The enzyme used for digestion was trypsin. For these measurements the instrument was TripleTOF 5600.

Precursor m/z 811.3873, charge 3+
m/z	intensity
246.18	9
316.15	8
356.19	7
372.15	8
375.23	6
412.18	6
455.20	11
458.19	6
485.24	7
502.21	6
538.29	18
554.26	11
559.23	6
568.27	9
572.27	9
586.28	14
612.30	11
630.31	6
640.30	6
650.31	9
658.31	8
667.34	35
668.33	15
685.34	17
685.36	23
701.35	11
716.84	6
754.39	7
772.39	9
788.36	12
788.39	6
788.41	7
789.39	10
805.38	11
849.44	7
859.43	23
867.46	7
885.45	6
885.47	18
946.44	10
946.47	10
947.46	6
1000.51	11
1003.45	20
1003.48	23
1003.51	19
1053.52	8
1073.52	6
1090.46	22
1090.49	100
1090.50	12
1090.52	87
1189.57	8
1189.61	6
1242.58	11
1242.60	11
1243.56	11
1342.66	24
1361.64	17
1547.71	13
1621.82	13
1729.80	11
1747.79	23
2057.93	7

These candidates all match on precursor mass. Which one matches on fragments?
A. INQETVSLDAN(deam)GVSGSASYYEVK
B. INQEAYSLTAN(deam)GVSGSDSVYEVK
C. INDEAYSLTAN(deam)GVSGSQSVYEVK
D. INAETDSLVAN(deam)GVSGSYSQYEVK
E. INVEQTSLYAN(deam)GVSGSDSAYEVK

Answer: A (INQETVSLDAN(deam)GVSGSASYYEVK). Count the b and y ions that match: 24 for A, 6 for B, 4 for C, 5 for D and 11 for E.

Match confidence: 0.95
Fragment annotation: y2 at 246.18, internal SLD at 316.15, b3 at 356.19, internal NQE at 372.15, y3 at 375.23, b4 at 485.24, y4 at 538.29, b5-H2O at 568.27, b5 at 586.28, b6-H2O at 667.34, b6-NH3 at 668.33, b6 at 685.36, y5 at 701.35, y14^2 at 716.84, b7-H2O at 754.39, b7 at 772.39, y6 at 788.39, parent-H2O^3 at 805.38, y7 at 859.43, b8-H2O at 867.46, b8 at 885.47, y8 at 946.44, b9 at 1000.51, y9 at 1003.48, b10-H2O at 1053.52, y10 at 1090.50, y11 at 1189.57, b12 at 1243.56, b13 at 1342.66, y13 at 1361.64, y15 at 1547.71, y17-H2O at 1729.80, y17 at 1747.79, b20 at 2057.93